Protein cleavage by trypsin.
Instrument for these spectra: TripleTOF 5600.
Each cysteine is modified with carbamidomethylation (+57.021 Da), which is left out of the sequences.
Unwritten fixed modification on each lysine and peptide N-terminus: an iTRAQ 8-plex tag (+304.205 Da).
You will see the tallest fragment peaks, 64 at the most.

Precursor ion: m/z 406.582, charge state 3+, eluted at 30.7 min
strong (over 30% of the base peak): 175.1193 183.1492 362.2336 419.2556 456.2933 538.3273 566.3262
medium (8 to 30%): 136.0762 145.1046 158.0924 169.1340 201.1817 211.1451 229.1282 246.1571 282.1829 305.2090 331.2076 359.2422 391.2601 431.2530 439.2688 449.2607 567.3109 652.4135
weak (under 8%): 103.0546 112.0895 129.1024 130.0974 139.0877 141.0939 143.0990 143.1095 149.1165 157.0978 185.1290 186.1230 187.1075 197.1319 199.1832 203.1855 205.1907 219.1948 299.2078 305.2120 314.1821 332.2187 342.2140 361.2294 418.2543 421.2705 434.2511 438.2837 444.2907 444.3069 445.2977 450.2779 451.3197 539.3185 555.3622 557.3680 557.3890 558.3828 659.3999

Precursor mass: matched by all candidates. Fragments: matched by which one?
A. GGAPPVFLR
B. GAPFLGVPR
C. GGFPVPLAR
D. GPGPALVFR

C - GGFPVPLAR.

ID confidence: 99%
Peak labels: y1-NH3 = 158.0924, y1 = 175.1193, int(PL-CO) = 183.1492, int(LA) = 185.1290, int(PL) = 211.1451, y2-NH3 = 229.1282, y2 = 246.1571, int(PLA) = 282.1829, whole tag = 305.2120, y3-NH3 = 342.2140, y3 = 359.2422, b1 = 362.2336, a2 = 391.2601, b2 = 419.2556, y4-H2O = 438.2837, y4-NH3 = 439.2688, y4 = 456.2933, a3 = 538.3273, y5 = 555.3622, b3 = 566.3262, y6 = 652.4135